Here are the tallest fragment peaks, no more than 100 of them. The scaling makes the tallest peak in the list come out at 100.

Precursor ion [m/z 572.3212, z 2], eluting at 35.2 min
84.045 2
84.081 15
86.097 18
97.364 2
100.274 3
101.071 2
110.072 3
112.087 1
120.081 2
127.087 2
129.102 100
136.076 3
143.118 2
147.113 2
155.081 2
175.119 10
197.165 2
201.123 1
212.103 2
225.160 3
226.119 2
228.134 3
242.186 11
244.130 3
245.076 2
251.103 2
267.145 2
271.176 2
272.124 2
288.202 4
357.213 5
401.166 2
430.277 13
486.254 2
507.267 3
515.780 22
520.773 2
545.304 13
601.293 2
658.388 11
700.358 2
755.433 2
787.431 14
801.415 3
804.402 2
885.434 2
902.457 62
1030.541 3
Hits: {"LKDEIDAALR": "high, 99%"}
Modifications: none | Formula: C49H86N14O17 | Precursor mass error: -1.5 ppm | Explained intensity: 58% | Protein's organism: Paracoccus denitrificans | Precursor neutral mass: 1142.628 Da | Residues the ladder does not order: none
Peak assignments:
902.457 y8
515.780 y9(2+)
86.097 L/I immonium
84.081 K-17 immonium
787.431 y7
430.277 y4
545.304 y5
658.388 y6
242.186 b2
175.119 y1
357.213 b3
288.202 y2
507.267 y9-17(2+)
225.160 b2-17
244.130 int KD
885.434 y8-17
486.254 b4
245.076 int DE
84.045 E-18 immonium
271.176 y2-17
112.087 R-17 immonium

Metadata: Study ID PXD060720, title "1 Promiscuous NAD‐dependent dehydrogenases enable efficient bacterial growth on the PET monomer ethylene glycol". Sample: Paracoccus denitrificans SD1. Experimental condition: material: cells. Cleaved with trypsin. Spectra from Orbitrap Exploris 480, fragmentation method HCD.